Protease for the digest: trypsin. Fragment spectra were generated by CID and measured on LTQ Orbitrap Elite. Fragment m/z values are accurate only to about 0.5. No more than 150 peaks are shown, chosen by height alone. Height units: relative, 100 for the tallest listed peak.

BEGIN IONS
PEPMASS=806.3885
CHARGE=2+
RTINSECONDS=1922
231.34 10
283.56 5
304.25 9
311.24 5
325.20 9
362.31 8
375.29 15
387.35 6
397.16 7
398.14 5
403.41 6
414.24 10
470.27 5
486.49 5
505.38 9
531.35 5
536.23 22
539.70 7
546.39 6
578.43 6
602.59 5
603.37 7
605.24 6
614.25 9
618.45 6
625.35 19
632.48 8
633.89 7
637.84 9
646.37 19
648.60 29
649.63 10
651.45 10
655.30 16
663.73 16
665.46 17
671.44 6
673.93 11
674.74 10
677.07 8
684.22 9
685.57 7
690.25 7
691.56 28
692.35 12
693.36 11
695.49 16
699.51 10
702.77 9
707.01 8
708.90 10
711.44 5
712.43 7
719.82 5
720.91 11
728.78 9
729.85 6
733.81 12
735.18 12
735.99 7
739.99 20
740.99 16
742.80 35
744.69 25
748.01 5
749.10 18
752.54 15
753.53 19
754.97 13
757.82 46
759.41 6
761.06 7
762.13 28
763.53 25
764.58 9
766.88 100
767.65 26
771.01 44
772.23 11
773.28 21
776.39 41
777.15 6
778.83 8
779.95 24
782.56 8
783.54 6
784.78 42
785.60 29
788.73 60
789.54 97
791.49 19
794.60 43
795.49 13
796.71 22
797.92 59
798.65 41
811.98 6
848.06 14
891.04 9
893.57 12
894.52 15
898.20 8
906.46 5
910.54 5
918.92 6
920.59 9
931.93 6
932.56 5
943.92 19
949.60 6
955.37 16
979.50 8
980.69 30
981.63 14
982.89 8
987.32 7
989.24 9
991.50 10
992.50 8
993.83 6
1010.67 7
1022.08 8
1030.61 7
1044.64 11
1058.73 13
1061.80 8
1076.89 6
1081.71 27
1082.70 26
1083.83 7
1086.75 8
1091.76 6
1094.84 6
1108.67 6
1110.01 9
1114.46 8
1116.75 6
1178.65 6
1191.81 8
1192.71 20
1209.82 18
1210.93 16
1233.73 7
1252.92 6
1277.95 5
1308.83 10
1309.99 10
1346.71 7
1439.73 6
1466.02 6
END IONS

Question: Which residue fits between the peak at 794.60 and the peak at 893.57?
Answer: The interval measures 98.97 and matches valine (V), residue mass 99.07.

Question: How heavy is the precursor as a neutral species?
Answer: Taking the proton mass 1.00728 off the m/z and then multiplying by 2 gives 1610.762 Da.

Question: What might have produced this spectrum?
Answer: FGVVQTSVEEC(pam)SQK
ID confidence: 90%
Other possibilities: none close

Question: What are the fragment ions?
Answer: 304.25 [b3] | 362.31 [y3] | 403.41 [b4] | 531.35 [b5] | 632.48 [b6] | 655.30 [y11^2] | 665.46 [y5] | 794.60 [y6] | 795.49 [y6 isotope] | 893.57 [y7] | 980.69 [y8] | 981.63 [y8 isotope] | 1058.73 [b10-18] | 1076.89 [b10] | 1081.71 [y9] | 1191.81 [y10-18] | 1192.71 [y10-17] | 1209.82 [y10] | 1210.93 [y10 isotope] | 1233.73 [b11-17] | 1308.83 [y11] | 1466.02 [b13]

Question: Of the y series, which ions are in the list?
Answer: y3, y5, y6, y7, y8, y9, y10 and y11.

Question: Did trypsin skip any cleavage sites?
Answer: No.

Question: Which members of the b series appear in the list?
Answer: b3, b4, b5, b6, b10 and b13.

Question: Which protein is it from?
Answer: Chloride channel protein (CLCN6, A0A8C0NZG3), residues 132 to 145; number of other genes with the same peptide: 2.